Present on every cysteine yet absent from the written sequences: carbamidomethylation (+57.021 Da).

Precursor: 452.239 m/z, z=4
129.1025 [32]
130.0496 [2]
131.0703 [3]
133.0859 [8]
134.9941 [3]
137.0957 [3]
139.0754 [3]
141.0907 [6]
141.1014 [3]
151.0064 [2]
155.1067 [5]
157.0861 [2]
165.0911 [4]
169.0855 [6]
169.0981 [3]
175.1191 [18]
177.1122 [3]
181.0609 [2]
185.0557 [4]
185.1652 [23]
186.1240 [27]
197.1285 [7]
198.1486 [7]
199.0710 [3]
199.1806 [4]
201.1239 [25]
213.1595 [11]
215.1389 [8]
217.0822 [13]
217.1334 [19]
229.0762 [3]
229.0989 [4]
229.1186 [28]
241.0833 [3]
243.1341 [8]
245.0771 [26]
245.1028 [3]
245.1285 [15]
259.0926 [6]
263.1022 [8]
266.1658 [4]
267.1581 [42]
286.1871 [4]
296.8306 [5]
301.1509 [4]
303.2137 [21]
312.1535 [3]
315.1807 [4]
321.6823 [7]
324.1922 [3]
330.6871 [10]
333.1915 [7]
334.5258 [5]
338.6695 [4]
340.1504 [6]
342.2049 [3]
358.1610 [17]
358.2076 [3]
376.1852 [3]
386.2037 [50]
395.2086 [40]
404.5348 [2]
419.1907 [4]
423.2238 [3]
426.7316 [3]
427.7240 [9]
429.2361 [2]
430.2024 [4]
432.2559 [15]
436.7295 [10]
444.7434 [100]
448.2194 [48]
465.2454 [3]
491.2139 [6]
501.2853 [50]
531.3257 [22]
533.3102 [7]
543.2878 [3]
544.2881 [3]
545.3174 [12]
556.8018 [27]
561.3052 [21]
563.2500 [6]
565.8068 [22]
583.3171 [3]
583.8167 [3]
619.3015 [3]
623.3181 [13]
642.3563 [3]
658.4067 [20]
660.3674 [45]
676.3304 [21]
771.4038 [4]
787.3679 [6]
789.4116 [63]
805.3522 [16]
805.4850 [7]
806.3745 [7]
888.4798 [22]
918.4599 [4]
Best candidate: GKFDIDELVEEVEKR
Match confidence: 99%
Mods: none | Molecular formula: C79H128N20O28 | Share of listed intensity explained: 73% | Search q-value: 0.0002 | Residues the ladder does not order: G1-K2
Labelled peaks: {"169.0981": "b2-NH3", "175.1191": "y1", "185.1652": "internal-LV-CO", "186.1240": "b2", "201.1239": "internal-DI-CO", "213.1595": "internal-LV", "215.1389": "internal-EL-CO", "217.0822": "internal-DE-CO", "229.1186": "internal-DI", "241.0833": "internal-EE-H2O", "243.1341": "internal-EL", "245.0771": "internal-DE", "259.0926": "internal-EE", "263.1022": "internal-FD", "266.1658": "y4 2+", "286.1871": "y2-NH3", "296.8306": "y7 3+", "303.2137": "y2", "315.1807": "b3-H2O", "321.6823": "y5-H2O 2+", "324.1922": "internal-ELV-H2O", "330.6871": "y5 2+", "333.1915": "b3", "334.5258": "y8 3+", "338.6695": "b6 2+", "340.1504": "internal-IDE-H2O", "342.2049": "internal-ELV", "358.1610": "internal-IDE", "376.1852": "internal-FDI", "386.2037": "y6-H2O 2+", "395.2086": "y6 2+", "432.2559": "y3", "444.7434": "y7 2+", "448.2194": "b4", "491.2139": "internal-FDID", "501.2853": "y8 2+", "531.3257": "y4", "533.3102": "a5", "543.2878": "b5-H2O", "556.8018": "y9-H2O 2+", "561.3052": "b5", "565.8068": "y9 2+", "623.3181": "y10 2+", "642.3563": "y5-H2O", "660.3674": "y5", "676.3304": "b6", "771.4038": "y6-H2O", "787.3679": "b7-H2O", "789.4116": "y6", "888.4798": "y7", "918.4599": "b8"}

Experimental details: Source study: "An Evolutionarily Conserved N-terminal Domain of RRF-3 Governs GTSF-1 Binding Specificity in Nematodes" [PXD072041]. Organisms in this study: Caenorhabditis briggsae and Pristionchus pacificus. Experimental condition: material: whole animals (gravid adults); genotype: wild type; treatment: IgG control (rabbit IgG); time: adult; extract: immunoprecipitation. Protease for the digest: trypsin. For these measurements the instrument was Q Exactive Plus and fragmentation was done by HCD.